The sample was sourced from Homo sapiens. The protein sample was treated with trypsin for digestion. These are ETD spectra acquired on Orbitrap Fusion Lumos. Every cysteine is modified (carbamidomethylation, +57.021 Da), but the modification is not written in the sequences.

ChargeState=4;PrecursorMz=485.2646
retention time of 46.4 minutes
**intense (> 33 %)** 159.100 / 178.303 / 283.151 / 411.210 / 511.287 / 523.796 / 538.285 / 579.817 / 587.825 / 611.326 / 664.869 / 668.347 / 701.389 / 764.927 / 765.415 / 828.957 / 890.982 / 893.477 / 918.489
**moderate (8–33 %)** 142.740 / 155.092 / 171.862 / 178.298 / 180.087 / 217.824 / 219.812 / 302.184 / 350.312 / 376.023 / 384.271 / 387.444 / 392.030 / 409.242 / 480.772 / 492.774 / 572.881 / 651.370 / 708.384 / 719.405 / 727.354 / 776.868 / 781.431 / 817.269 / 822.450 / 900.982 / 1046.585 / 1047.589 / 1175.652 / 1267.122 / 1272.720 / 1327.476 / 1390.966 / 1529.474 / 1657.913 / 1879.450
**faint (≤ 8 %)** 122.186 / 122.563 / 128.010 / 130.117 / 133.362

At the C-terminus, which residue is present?
Arginine, R.

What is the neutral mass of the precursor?
The expression (m/z − 1.00728) × 4 evaluates to 1937.029 Da.

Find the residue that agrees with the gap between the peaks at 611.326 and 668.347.
The step is 57.021; glycine (G) has residue mass 57.021 and matches it.

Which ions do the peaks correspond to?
{"z1": 159.10, "z3": 409.24, "z4": 538.29, "z5": 651.37, "z6": 765.42, "z7": 893.48, "z8^2+": 511.29, "z9^2+": 579.82, "z11^2+": 664.87, "z12^2+": 708.38, "z13^2+": 764.93, "z14^2+": 828.96, "c1": 155.09, "c2": 283.15, "c3": 411.21, "c5": 611.33, "c6": 668.35, "c7": 781.43, "c8": 918.49, "c9": 1046.59, "c9^2+": 523.80, "c10^2+": 587.83, "c12^2+": 701.39, "c14^2+": 822.45, "c15^2+": 890.98, "z10+1": 1272.72, "z14+1": 1657.91}

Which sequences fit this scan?
* HQQLSGLHKQNLEIHR (near certain, 99%)

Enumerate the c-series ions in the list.
c1, c2, c3, c5, c6, c7, c8, c9, c10, c12, c14 and c15.